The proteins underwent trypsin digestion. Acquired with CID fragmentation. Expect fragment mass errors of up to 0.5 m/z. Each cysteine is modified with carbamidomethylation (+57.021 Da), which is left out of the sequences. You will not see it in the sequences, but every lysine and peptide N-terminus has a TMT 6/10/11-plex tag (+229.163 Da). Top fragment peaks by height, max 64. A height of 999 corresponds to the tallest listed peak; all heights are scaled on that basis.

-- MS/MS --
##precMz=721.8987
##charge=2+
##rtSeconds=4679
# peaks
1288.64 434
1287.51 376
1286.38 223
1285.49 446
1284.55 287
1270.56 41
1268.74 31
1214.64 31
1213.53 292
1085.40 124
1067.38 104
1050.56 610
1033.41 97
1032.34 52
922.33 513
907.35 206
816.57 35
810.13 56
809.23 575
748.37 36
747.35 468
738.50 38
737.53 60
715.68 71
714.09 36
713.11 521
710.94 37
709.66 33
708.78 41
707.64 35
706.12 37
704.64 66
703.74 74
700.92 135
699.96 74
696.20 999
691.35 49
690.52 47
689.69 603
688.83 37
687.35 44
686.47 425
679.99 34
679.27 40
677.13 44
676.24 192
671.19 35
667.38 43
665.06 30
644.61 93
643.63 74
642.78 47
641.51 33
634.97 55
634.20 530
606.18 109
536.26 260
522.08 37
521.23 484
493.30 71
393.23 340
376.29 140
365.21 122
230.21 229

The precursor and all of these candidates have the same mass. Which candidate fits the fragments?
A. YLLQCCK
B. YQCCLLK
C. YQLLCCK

Selected: C, YQLLCCK. Count the b and y ions that match: 8 for A, 6 for B and 12 for C.

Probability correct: 0.99
Peak identities: 365.21 a1 | 376.29 y1 | 393.23 b1 | 493.30 a2 | 521.23 b2 | 522.08 b2 M+1 | 536.26 y2 | 606.18 a3 | 634.20 b3 | 679.27 y3-NH3 | 696.20 y3 | 713.11 precursor-H2O(2+) | 747.35 b4 | 748.37 b4 M+1 | 809.23 y4 | 810.13 y4 M+1 | 907.35 b5 | 922.33 y5 | 1033.41 y6-NH3 | 1050.56 y6 | 1067.38 b6